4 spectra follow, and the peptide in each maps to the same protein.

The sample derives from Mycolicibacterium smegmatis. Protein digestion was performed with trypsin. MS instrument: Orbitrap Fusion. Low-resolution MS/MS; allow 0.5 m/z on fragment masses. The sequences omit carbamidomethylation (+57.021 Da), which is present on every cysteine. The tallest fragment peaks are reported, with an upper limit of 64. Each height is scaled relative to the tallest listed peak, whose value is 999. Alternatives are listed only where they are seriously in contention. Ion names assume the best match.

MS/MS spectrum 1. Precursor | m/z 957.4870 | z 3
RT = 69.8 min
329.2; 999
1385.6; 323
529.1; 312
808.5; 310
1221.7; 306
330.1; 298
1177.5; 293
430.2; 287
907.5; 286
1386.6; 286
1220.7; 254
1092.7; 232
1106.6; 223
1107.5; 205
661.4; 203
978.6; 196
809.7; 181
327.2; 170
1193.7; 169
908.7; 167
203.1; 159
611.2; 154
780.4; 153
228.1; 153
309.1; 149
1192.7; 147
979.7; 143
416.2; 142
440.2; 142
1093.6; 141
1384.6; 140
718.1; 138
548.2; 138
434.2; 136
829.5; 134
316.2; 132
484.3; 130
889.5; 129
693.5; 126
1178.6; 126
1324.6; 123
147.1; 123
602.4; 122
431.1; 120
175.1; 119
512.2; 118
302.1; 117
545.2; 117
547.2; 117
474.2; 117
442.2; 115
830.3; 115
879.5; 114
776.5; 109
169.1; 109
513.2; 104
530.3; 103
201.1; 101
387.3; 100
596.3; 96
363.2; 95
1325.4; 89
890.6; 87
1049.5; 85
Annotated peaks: y(1) = 147.1; y(3) = 363.2; y(4) = 434.2; y(5) = 548.2; y(6) = 661.4; y(7) = 776.5; y(8) = 889.5; y(9) = 1049.5; y(10) = 1106.6; y(11) = 1177.5; y(12) = 1324.6; b(4) = 442.2; b(8) = 808.5; b(9) = 907.5; b(10) = 978.6; b(11) = 1092.7; b(12) = 1220.7; a(2) = 201.1; a(12) = 1192.7; b(8) M+1 = 809.7; b(9) M+1 = 908.7; b(10) M+1 = 979.7; b(11) M+1 = 1093.6; y(11) M+1 = 1178.6; y(12) M+1 = 1325.4
Candidates:
  VEGRPVGIVANQPTQFAGCLDINASEK (99%)

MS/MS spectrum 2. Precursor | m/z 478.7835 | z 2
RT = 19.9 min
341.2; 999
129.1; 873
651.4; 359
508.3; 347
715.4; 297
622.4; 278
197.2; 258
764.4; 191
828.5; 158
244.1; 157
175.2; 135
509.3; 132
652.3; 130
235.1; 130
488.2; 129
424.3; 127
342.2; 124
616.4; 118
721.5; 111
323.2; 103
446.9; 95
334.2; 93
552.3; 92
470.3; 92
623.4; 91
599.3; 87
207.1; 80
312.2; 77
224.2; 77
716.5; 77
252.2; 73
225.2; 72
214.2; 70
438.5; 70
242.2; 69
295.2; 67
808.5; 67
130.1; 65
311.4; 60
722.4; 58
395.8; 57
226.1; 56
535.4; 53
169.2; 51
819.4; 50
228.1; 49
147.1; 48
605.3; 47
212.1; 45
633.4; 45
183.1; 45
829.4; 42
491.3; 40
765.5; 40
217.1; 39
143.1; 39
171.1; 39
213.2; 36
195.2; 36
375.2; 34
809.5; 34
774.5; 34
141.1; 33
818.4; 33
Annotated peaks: y(1) = 147.1; y(2) = 244.1; y(4) = 488.2; y(6) = 715.4; y(7) = 828.5; b(2) = 242.2; b(4)^2+ = 235.1; y(1)-H2O = 129.1; b(2)-H2O = 224.2; b(5)-NH3 = 599.3; a(2) = 214.2; b(3)-H2O or y(3)-H2O = 323.2; y(3) or b(3) = 341.2; b(5) or y(5) = 616.4; y(6) M+1 = 716.5; y(7) M+1 = 829.4
Candidates:
  KIVQM[Oxidation]PPK (99%)

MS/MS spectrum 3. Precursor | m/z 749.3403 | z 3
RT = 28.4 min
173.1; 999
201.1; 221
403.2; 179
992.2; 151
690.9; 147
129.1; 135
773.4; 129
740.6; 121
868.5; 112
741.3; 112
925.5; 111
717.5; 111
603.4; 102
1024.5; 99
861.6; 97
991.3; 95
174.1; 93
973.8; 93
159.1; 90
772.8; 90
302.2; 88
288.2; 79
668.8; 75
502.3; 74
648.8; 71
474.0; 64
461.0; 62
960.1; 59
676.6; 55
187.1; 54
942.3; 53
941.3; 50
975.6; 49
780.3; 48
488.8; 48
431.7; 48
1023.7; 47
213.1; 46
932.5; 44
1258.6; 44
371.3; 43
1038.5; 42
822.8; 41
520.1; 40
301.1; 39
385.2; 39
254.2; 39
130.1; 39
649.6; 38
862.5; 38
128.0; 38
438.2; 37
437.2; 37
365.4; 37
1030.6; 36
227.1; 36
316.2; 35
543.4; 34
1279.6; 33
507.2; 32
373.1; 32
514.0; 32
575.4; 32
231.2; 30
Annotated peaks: y(3) = 365.4; y(4) = 502.3; y(6) = 740.6; y(8) = 868.5; y(9) = 925.5; y(10) = 1038.5; y(12)^2+ = 648.8; y(14)^2+ = 772.8; y(19)^2+ = 1023.7; b(2) = 201.1; b(3) = 302.2; y(1)-H2O = 129.1; a(2) = 173.1; y(5) or b(6) = 603.4
Candidates:
  TVTGEDVTM[Oxidation]EELGGAHTHM[Oxidation]AK (99%)

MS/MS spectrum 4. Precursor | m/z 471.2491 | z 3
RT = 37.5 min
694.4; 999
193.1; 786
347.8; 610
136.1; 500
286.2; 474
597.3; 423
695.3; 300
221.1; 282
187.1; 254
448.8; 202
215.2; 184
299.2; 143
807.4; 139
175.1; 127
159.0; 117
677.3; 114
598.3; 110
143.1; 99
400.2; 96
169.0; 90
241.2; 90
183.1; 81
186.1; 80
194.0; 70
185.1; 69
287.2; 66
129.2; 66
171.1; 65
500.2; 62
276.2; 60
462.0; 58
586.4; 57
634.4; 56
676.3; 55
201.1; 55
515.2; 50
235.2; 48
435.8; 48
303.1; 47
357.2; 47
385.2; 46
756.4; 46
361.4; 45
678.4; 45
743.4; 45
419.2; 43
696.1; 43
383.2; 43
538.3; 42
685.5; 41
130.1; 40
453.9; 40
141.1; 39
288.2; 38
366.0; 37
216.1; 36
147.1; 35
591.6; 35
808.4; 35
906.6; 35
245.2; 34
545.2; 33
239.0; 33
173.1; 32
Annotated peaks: y(1) = 175.1; y(2) = 276.2; y(5) = 597.3; y(5)^2+ = 299.2; y(6) = 694.4; y(6)^2+ = 347.8; y(7) = 807.4; y(8) = 906.6; y(8)^2+ = 453.9; b(2) = 221.1; y(6)-H2O = 676.3; a(2) = 193.1; Imm-Y = 136.1; y(5) M+1 = 598.3; y(6) M+1 = 695.3; y(7) M+1 = 808.4
Candidates:
  GYVDAVIPPSHTR (99%)

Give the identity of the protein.
Propionyl-CoA carboxylase beta chain (MSMEG_1813, A0QTE7).

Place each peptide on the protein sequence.
TVTGEDVTMEELGGAHTHMAK (217-237), VEGRPVGIVANQPTQFAGCLDINASEK (338-364), GYVDAVIPPSHTR (503-515), KIVQMPPK (528-535).

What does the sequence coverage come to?
13% (69 of 542 residues).